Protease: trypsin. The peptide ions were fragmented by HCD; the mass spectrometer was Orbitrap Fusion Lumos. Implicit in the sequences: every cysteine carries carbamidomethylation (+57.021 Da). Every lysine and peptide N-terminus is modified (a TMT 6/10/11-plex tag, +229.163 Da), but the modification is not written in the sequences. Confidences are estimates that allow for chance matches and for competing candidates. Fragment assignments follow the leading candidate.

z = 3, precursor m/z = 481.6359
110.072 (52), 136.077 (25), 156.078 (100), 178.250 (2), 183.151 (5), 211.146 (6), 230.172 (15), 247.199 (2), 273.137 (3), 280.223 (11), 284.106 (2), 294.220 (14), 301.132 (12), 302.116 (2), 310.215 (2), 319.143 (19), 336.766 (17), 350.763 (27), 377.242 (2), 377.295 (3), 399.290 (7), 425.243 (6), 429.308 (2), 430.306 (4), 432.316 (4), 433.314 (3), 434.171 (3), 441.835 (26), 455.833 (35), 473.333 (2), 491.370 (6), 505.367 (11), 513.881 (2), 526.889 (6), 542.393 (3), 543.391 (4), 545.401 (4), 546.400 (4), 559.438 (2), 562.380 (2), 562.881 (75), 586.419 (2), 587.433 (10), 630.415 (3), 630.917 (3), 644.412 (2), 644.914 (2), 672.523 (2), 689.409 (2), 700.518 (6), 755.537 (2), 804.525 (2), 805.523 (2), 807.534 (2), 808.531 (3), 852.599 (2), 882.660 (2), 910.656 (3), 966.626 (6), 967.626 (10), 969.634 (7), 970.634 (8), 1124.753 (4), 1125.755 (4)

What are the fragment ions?
110.072 → Imm-H
136.077 → Imm-Y
156.078 → y1
183.151 → internal LP-CO
211.146 → internal LP
230.172 → cleaved tag
294.220 → b1++
301.132 → y2-H2O
310.215 → internal PLV
319.143 → y2
350.763 → b2++
399.290 → b3++
425.243 → internal PLVD
434.171 → y3
455.833 → b4++
505.367 → b5++
559.438 → a1
562.881 → b6++
587.433 → b1
644.412 → b7++
644.914 → b7++ 13C
672.523 → a2
700.518 → b2
882.660 → a4
910.656 → b4
1124.753 → b6
1125.755 → b6 13C

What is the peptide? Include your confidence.
1) KLPLVDYH, 99%

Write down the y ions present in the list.
y1, y2 and y3.

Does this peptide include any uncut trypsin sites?
Missed cleavages: 1; C-terminal to K1.

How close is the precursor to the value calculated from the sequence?
We calculate m/z 481.6306, so the error is +11.1 ppm.

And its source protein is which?
FAD:protein FMN transferase (Dhaf_1504, B8FP31), residues 157 to 164.